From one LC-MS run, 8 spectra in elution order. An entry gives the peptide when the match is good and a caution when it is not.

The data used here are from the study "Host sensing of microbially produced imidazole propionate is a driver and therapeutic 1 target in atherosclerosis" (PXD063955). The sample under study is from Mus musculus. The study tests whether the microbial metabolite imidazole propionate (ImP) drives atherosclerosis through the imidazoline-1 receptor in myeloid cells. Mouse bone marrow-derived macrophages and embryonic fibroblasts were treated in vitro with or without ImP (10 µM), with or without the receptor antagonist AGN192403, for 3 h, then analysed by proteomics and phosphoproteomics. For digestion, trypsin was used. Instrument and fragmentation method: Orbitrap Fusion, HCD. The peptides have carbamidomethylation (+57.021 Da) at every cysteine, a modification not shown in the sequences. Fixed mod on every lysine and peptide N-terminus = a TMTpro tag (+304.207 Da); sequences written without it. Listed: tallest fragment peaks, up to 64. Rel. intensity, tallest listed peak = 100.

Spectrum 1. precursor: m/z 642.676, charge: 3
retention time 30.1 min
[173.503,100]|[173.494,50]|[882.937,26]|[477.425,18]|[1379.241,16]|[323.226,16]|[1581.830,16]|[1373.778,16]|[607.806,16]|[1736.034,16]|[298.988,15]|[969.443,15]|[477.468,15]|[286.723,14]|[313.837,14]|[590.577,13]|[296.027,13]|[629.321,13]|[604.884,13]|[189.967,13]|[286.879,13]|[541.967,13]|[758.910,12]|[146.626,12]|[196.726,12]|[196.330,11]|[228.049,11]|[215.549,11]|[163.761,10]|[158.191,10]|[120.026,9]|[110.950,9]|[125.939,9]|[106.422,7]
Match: unassigned

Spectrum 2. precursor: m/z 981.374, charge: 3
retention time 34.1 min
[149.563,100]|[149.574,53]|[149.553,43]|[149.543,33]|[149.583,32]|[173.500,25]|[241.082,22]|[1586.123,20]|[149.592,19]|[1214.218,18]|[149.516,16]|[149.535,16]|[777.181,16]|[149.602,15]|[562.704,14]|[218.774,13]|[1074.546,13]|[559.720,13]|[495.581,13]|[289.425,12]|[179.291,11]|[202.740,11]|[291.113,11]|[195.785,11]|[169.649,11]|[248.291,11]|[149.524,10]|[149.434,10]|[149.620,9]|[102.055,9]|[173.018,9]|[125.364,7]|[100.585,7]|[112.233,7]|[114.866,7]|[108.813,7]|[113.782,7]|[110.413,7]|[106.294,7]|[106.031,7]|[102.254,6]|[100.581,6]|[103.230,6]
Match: no peptide assigned

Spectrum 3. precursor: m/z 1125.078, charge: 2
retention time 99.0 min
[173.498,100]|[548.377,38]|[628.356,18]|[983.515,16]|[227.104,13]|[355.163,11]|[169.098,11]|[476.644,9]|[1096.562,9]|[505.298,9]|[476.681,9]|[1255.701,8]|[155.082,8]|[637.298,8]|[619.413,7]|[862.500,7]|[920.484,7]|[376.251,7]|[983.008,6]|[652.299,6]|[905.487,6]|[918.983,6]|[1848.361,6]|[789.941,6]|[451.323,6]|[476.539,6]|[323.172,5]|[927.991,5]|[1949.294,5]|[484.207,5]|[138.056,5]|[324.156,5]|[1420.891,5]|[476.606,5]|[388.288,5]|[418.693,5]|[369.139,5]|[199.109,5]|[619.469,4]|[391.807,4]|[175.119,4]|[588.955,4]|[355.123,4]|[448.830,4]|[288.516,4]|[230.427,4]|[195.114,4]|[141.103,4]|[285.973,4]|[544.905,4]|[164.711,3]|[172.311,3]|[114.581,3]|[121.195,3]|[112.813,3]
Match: no reliable match

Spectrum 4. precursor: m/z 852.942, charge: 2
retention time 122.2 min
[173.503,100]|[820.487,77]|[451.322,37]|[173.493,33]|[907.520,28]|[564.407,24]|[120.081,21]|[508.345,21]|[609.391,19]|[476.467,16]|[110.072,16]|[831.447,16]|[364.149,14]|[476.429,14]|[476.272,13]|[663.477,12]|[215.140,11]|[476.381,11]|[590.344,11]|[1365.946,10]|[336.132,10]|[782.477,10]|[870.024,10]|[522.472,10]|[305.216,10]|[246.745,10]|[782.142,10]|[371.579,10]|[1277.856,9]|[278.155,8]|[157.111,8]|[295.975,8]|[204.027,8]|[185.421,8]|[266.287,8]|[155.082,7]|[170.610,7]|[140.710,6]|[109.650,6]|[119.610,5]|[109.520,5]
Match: no confident match

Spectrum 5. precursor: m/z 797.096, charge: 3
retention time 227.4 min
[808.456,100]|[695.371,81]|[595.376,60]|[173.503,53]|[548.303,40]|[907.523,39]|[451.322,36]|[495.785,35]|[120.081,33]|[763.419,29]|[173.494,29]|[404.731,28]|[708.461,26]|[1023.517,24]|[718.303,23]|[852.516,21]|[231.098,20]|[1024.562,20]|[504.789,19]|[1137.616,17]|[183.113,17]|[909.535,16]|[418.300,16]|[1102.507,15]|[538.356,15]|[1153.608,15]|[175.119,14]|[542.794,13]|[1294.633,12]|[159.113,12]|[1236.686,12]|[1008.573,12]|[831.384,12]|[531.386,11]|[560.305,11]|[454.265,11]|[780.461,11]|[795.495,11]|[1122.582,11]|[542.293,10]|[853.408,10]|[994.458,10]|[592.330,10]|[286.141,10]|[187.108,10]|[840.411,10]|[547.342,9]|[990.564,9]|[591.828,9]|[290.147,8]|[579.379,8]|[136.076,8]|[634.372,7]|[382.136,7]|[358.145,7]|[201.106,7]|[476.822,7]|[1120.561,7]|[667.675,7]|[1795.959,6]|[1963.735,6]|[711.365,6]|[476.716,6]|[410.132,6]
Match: not identified

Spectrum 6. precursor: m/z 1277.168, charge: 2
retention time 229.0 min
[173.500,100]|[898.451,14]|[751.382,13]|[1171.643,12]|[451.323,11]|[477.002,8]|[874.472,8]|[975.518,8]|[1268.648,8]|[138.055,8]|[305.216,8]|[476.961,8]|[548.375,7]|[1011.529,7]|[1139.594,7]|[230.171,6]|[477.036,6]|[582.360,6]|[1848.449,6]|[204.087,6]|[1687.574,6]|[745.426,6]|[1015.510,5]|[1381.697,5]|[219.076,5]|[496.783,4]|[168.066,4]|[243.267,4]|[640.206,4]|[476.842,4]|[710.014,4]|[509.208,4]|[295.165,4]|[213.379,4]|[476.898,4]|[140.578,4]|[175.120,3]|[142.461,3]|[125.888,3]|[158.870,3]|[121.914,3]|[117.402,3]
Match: no confident match

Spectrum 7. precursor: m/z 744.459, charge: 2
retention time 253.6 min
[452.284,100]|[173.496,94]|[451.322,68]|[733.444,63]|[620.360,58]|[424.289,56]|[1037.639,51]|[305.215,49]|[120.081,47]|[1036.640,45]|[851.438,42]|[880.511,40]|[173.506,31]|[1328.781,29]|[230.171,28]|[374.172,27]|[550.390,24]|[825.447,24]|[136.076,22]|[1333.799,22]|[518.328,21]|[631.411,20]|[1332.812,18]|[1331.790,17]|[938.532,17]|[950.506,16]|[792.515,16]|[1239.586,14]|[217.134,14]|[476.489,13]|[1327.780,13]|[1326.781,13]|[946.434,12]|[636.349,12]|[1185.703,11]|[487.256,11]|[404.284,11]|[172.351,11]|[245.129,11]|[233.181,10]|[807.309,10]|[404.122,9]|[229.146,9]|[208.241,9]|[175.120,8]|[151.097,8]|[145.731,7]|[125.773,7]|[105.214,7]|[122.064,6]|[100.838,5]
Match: FPFELVK (toss-up, 55%); FPFEIVK (long shot, 15%)
What each peak is for the leading candidate:
120.081  Imm-F
305.215  cleaved tag
374.172  int(PFE)
424.289  a(1)
451.322  y(1)
452.284  b(1)
487.256  int(PFEL)
550.390  y(2)
792.515  y(4)
825.447  b(4)
938.532  b(5)
1036.640  y(6)
1037.639  y(6) M+1
Probable co-eluting peptide: SLDLFNCEVTNLNAYR (3+, m/z 745.04): y(1) 175.120, b(3) 620.360, y(5) 636.349, b(4) 733.444, y(7) 851.438, b(5) 880.511, y(8) 950.506, y(10) 1239.586

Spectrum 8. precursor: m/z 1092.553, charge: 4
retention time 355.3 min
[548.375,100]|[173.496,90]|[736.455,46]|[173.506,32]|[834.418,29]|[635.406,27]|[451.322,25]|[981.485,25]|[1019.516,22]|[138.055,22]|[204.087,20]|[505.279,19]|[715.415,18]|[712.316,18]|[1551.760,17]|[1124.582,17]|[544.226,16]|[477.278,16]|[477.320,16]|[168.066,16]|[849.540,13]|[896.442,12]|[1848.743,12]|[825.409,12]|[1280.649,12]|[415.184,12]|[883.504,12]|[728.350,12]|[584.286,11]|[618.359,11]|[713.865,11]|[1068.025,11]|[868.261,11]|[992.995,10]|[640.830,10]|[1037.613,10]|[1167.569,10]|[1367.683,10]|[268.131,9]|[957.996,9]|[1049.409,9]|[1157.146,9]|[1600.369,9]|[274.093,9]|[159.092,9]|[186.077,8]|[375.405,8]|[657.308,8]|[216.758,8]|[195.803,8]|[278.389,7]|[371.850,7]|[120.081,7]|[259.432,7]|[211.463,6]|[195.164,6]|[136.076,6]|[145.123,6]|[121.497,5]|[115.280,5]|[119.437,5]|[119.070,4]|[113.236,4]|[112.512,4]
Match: GEDLDFWLSTT[Phospho]PPPAAAPIPAPSTEELAASTITSPK (toss-up, 60%); GEDLDFWLST[Phospho]TPPPAAAPIPAPSTEELAASTITSPK (long shot, 20%)
What each peak is for the leading candidate:
120.081  Imm-F
159.092  Imm-W
415.184  int(PSTE)
451.322  y(1)
505.279  int(PPPAAA)
544.226  int(PSTEE)
548.375  y(2)
635.406  y(3)
657.308  int(PSTEEL)
736.455  y(4)
834.418  b(5)
849.540  y(5)
981.485  b(6)
1037.613  y(7)
1167.569  b(7)
1280.649  b(8)
1367.683  b(9)
1551.760  b(11)-98